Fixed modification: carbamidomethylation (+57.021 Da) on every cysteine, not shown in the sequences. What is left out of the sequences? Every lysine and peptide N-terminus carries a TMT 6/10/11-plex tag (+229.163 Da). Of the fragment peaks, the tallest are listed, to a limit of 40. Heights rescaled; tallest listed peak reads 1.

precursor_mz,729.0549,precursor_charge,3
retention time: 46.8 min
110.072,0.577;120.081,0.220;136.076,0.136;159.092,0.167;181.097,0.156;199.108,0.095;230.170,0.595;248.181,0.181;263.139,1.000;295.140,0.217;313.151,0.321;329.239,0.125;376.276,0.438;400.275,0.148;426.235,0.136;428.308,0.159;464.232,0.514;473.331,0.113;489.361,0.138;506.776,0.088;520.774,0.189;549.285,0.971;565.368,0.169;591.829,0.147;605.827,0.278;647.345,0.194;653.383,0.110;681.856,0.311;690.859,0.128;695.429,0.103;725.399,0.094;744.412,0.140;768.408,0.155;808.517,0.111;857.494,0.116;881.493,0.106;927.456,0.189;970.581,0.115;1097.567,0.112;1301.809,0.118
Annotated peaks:
mz,ion
263.139,y2
329.239,b1
428.308,b2
565.368,b3
725.399,b4
927.456,b6
464.232,b6++
520.774,b7++
1097.567,b8
549.285,b8++
605.827,b9++
647.345,b10-H2O++
690.859,b11-H2O++
181.097,PT-H2O internal
199.108,PT internal
295.140,PTN-H2O internal
313.151,PTN internal
426.235,PTNI internal
110.072,imm H
120.081,imm F
230.170,intact tag
Candidate: VVHCSDLGLTSVPTNIPF
Conf.: 99%
Mods: only the fixed ones | Formula: C95[13C]4H158N23[15N]O29S | Calculated mass: 2184.1452 Da | Precursor mass error: -1.1 ppm | Protein: Asporin (ASPN, Q9BXN1) | Residues: 85-102 | Organism: Homo sapiens | Termini: one end was not made by the enzyme | Residues whose order the peaks leave open: S5-D6, T10-I16, P17-F18

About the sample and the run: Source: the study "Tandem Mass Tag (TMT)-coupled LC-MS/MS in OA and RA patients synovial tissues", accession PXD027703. organism=Homo sapiens. The sample: run type: fraction series; material: synovial tissue; mixed groups: rheumatoid arthritis pools and osteoarthritis pools; extract: high pH reversed-phase peptide fraction. Cleaved with trypsin. Data were collected with HCD fragmentation on Q Exactive.